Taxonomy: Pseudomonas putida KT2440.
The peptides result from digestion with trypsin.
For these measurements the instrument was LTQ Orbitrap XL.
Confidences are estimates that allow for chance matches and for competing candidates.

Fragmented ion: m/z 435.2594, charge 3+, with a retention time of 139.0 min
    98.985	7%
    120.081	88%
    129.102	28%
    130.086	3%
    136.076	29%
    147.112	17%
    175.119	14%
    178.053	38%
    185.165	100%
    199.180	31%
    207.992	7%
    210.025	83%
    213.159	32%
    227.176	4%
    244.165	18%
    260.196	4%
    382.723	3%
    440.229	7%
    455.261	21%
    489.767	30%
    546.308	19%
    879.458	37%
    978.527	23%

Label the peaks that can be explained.
147.112 = y1 | 260.196 = y2 | 382.723 = y6^2 | 879.458 = y7 | 440.229 = y7^2 | 978.527 = y8 | 489.767 = y8^2 | 546.308 = y9^2 | 213.159 = b2 | 129.102 = y1-H2O | 130.086 = y1-NH3 | 185.165 = a2 | 199.180 = LI-CO internal | 227.176 = LI internal | 120.081 = Imm-F

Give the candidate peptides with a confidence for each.
#1 VLIVDDKFNLK: near certain, 99%